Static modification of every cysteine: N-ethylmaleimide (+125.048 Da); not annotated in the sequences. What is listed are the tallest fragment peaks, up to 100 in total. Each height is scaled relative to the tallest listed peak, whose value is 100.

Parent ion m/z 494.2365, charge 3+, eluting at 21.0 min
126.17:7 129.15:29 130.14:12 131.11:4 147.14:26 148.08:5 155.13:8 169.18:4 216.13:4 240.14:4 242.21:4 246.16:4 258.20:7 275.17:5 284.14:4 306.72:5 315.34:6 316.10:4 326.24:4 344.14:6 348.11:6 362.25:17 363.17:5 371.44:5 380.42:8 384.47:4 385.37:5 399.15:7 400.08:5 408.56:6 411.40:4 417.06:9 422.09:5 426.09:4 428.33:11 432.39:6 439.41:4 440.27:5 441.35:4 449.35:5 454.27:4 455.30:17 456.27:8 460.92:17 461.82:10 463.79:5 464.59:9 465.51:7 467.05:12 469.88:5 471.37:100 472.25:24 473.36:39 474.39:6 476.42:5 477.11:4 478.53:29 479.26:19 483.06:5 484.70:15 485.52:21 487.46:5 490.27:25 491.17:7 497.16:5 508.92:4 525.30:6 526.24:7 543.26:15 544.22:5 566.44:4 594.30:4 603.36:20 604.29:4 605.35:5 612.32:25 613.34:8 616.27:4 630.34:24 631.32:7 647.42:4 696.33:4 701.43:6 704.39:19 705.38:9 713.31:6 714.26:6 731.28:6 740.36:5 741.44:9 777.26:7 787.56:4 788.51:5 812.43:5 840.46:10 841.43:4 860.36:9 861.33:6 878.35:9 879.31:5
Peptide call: [Delta:H(2)C(2)]-KGTDDSM[Oxidation]TLQSQK, 0.80; or something else, 0.20
Observed mass: 1479.688 Da
Fragment annotation:
y(1)-H2O: 129.15
y(1): 147.14
b(1): 155.13
y(2): 275.17
y(3): 362.25
y(3) iso1: 363.17
b(4): 428.33
y(8)-H2O²⁺: 460.92
y(4): 490.27
y(4) iso1: 491.17
b(5)-NH3: 526.24
b(5): 543.26
b(5) iso1: 544.22
y(5): 603.36
y(5) iso1: 604.29
b(6)-H2O: 612.32
b(6)-H2O iso1: 613.34
b(6): 630.34
b(6) iso1: 631.32
y(6): 704.39
y(6) iso1: 705.38
b(7): 777.26
b(8)-H2O: 860.36
b(8): 878.35
b(8) iso1: 879.31

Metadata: The study's record names Homo sapiens and Mus musculus. The sample: extract: in-gel tryptic digest. Proteolysis: trypsin. Measured on Orbitrap Fusion Lumos (HCD). Fragment masses are of low resolution, good to about 0.5 m/z.